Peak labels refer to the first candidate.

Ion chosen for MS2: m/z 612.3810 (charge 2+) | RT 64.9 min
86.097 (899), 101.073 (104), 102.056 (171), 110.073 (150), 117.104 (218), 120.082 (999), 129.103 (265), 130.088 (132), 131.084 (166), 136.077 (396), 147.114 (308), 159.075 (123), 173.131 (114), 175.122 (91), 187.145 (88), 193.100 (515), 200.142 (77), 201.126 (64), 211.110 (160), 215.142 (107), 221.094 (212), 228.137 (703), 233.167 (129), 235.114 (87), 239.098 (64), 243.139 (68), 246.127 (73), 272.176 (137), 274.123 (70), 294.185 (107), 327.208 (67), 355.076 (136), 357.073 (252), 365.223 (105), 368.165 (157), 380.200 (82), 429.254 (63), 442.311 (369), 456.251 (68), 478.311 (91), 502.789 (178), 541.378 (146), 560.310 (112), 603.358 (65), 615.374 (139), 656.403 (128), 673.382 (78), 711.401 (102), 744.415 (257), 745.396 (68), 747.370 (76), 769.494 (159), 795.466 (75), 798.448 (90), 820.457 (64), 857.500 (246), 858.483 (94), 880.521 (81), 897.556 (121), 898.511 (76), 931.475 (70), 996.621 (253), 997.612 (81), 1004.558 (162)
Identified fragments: 147.114 y1+; 442.311 y4+; 541.378 y5+; 656.403 y6+; 769.494 y7+; 897.556 y8+; 996.621 y9+; 228.137 b2+; 327.208 b3+; 129.103 y1-H2O+; 130.088 y1-NH3+; 880.521 y8-NH3+; 211.110 b2-NH3+; 200.142 a2+; 456.251 internal VQLD; 86.097 immonium L/I; 101.073 immonium Q
Putative peptide: VQVQLDVPVVK
Probability correct: 0.99
Calculated mass: 1222.7285 Da; Bonds covered: 7 of 10; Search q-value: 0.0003; Protein match: Regulator of chromosome condensation (RCC1, P18754); Location: 166-176; Observed mass: 1222.747 Da; Cleavage: one end was not made by the enzyme

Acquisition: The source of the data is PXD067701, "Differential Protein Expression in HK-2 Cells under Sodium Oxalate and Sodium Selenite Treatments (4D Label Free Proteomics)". organism=Homo sapiens. Experimental condition: strain: HK-2; material: cells. Digestion protease: trypsin. Recorded with HCD fragmentation (instrument: Q Exactive).